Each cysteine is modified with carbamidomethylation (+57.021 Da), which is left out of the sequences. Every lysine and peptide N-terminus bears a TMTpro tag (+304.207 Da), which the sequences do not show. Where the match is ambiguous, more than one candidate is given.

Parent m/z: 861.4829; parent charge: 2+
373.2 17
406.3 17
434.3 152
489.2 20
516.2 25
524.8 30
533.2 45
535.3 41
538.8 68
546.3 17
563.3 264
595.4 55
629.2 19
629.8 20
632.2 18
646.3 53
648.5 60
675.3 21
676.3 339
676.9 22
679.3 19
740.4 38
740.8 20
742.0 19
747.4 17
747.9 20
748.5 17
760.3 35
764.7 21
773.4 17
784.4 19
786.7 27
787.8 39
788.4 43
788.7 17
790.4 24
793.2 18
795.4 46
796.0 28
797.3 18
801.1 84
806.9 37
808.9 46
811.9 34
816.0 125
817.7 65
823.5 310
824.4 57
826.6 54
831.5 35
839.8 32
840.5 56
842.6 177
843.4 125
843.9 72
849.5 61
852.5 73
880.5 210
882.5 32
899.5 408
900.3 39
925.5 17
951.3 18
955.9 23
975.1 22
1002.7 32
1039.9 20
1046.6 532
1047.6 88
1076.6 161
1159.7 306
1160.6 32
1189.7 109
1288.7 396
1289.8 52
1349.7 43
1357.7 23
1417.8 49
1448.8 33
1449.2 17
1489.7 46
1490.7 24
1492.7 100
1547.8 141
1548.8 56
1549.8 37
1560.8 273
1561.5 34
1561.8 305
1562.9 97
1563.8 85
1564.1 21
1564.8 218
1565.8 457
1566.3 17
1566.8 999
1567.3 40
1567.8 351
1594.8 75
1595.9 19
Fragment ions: {"y4": 533.2, "y5 +L": 646.3, "y7 +PV": 842.6, "y8 +G": 899.5, "y9 +F": 1046.6, "y10 +I": 1159.7, "y11 +E": 1288.7, "b1 +E": 434.3, "b2 +E": 563.3, "b3 +I": 676.3, "b4 +F": 823.5, "b5 +G": 880.5, "b7 +PV": 1076.6, "b8 +L": 1189.7, "b9 +C": 1349.7, "b10 +V": 1448.8, "b11 +V": 1547.8, "y4-NH3": 516.2, "y8-NH3": 882.5, "a1": 406.3, "a2": 535.3, "a3": 648.5, "a4": 795.4, "b4 iso1": 824.4, "y9 iso1": 1047.6, "y10 iso1": 1160.6, "y11 iso1": 1289.8, "b11 iso1": 1548.8}
Candidate: EEIFGPVLCVVR
Confidence in the match: firm
Modifications: only the fixed ones
Monoisotopic mass: 1720.9507 Da
Explained intensity: 45%
Bond coverage: 10 of 11
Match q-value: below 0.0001
Protein's organism: Streptomyces formicae
Order not fixed by the main ion series: P6-V7

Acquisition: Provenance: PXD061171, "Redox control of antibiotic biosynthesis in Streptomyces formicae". Source organism: Streptomyces formicae. Sample conditions: material: whole-cell biomass; medium: SFM agar; time: 5 days growth. Protease used: trypsin. Measured on Orbitrap Eclipse (CID). MS2 resolution: low (0.5 m/z tolerance).